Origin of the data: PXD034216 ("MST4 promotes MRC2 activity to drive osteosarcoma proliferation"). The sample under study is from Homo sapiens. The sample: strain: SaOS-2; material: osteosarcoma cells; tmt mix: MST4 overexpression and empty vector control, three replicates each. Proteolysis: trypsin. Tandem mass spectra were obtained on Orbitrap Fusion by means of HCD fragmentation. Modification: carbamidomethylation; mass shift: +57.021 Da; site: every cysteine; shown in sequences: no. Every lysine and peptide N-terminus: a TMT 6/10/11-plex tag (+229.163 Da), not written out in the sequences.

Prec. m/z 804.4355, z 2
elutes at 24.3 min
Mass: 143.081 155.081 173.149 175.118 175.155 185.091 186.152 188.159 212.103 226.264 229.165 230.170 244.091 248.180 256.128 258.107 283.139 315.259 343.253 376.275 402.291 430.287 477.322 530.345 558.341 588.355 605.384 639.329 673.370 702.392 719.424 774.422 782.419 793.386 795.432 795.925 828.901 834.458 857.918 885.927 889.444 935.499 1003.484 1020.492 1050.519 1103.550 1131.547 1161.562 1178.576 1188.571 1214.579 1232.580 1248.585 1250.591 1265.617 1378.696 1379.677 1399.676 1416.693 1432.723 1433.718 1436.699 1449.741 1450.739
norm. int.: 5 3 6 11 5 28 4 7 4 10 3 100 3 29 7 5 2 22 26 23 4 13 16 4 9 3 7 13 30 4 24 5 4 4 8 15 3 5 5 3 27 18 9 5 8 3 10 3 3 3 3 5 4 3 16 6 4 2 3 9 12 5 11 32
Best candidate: LSQDTDNQTK
Reliability: 0.99
Modifications: only the fixed ones
Error: -0.2 ppm
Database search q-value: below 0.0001
Precursor neutral mass: 1606.856 Da
Residues whose order the peaks leave open: none
Assignments:
230.170 → cleaved tag
244.091 → internal QD
315.259 → a1
343.253 → b1
376.275 → y1
402.291 → a2
430.287 → b2
477.322 → y2
530.345 → a3
558.341 → b3
588.355 → y3-NH3
605.384 → y3
673.370 → b4
702.392 → y4-NH3
719.424 → y4
774.422 → b5
795.432 → p-H2O(2+)
795.925 → p-NH3(2+)
834.458 → y5
889.444 → b6
935.499 → y6
1003.484 → b7
1050.519 → y7
1103.550 → a8
1131.547 → b8
1161.562 → y8-NH3
1178.576 → y8
1214.579 → b9-H2O
1232.580 → b9
1248.585 → y9-NH3
1265.617 → y9